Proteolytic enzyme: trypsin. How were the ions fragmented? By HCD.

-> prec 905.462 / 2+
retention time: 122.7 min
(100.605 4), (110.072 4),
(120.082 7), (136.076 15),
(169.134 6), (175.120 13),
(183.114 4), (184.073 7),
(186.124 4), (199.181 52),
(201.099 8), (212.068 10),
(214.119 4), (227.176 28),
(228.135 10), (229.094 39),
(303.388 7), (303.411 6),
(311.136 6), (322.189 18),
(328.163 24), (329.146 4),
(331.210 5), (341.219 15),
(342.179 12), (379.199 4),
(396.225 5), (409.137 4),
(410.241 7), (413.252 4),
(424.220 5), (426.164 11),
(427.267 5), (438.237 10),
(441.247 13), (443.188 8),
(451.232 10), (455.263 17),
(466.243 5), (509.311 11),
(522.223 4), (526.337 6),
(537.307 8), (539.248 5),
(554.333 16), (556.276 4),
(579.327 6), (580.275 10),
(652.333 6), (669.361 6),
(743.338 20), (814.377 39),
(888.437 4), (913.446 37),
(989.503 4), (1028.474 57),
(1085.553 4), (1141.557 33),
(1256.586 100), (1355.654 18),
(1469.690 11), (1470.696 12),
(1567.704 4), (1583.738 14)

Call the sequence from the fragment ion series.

The precursor at m/z 905.462, charge 2+, has a neutral mass of 1808.909 Da.

y series read C-terminus first; origin at water plus a proton (19.018):
y1 175.120: +156.102 = R
y2 322.189: +147.069 = F
y3 451.232: +129.043 = E
y4 580.275: +129.043 = E
y5 743.338: +163.063 = Y
y6 814.377: +71.039 = A
y7 913.446: +99.069 = V
y8 1028.474: +115.028 = D
y9 1141.557: +113.083 = L/I
y10 1256.586: +115.029 = D
y11 1355.654: +99.068 = V
y12 1469.690: +114.036 = N
y13 1583.738: +114.048 = N
Whole peptide (MH+) minus the last y ion: 226.18 = perhaps L/I + L/I

b series from the N-terminal end, starting value H+ (1.007):
b2 227.176: +226.169 = perhaps L/I + L/I
b3 341.219: +114.043 = N
b4 455.263: +114.044 = N
b5 554.333: +99.070 = V
b6 669.361: +115.028 = D

From these steps alone: [226.169]NNVDLDVAYEEFR. Leu and Ile weigh the same, so both are written L.

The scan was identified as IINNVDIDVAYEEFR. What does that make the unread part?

226.169 Da is II, whose residues add up to 226.168.
Peptide mass: 1808.894 Da (calculated).

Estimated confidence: near certain
Annotated peaks: imm F = 120.082, imm Y = 136.076, y1 = 175.120, internal NV-28 = 186.124, a2 = 199.181, internal NN-28 = 201.099, internal NV = 214.119, b2 = 227.176, internal IN = 228.135, internal NN = 229.094, y2 = 322.189, internal NNV = 328.163, internal NVD = 329.146, b3 = 341.219, internal INN = 342.179, a4 = 427.267, b4-17 = 438.237, internal INNV = 441.247, internal NNVD = 443.188, y3 = 451.232, b4 = 455.263, a5 = 526.337, b5-17 = 537.307, b5 = 554.333, y4 = 580.275, b6-17 = 652.333, b6 = 669.361, y5 = 743.338, y6 = 814.377, y7 = 913.446, y8 = 1028.474, y9 = 1141.557, y10 = 1256.586, y11 = 1355.654, y12 = 1469.690, y12 M+1 = 1470.696, y13 = 1583.738